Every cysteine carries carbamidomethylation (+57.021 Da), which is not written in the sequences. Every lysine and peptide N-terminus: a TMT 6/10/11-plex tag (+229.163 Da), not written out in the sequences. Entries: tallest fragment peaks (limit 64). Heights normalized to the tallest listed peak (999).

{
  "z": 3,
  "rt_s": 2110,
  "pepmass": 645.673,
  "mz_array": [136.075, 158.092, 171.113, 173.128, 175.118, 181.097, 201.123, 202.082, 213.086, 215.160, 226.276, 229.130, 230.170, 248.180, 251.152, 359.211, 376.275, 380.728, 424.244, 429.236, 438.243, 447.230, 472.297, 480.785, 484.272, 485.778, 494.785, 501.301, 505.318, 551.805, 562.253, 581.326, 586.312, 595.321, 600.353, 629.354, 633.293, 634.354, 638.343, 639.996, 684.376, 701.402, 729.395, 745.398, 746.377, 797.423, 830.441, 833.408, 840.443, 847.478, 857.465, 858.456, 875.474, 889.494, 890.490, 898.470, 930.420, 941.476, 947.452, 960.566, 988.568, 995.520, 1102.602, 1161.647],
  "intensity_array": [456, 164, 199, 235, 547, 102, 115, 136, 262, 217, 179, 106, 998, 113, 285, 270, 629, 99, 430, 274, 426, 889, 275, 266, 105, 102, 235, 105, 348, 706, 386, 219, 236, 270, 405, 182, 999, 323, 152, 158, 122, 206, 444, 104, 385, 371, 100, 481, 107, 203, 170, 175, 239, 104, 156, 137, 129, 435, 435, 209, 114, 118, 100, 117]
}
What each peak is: 175.118 y1+, 447.230 y4+, 562.253 y5+, 633.293 y6+, 746.377 y7+, 833.408 y8+, 947.452 y9+, 501.301 b2+, 251.152 b2++, 875.474 b6+, 438.243 b6++, 988.568 b7+, 494.785 b7++, 1102.602 b8+, 551.805 b8++, 595.321 b9++, 158.092 y1-NH3+, 229.130 y2-NH3+, 930.420 y9-NH3+, 484.272 b2-NH3+, 857.465 b6-H2O+, 858.456 b6-NH3+, 429.236 b6-H2O++, 485.778 b7-H2O++, 586.312 b9-H2O++, 847.478 a6+, 960.566 a7+, 639.996 precursor-NH3+++, 173.128 internal IS-CO, 201.123 internal IS, 202.082 internal NS, 230.170 tag ion
Candidates:
1. RDISSSLNSLADSNAR - 0.99
Modifications: only the fixed ones | Elemental formula: C75[13C]4H136N25[15N]O30 | Calculated mass: 1934.0020 Da | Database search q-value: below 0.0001 | Source protein: Metastasis-associated protein MTA2 (MTA2, O94776) | Residues: 49-64 | Protein's organism: Homo sapiens

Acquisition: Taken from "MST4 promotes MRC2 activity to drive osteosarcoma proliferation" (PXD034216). Sample from Homo sapiens. Experimental condition: strain: SaOS-2; material: osteosarcoma cells; tmt mix: MST4 overexpression and empty vector control, three replicates each. Digested with trypsin. Peptides were fragmented with HCD and the spectra were recorded on Orbitrap Fusion.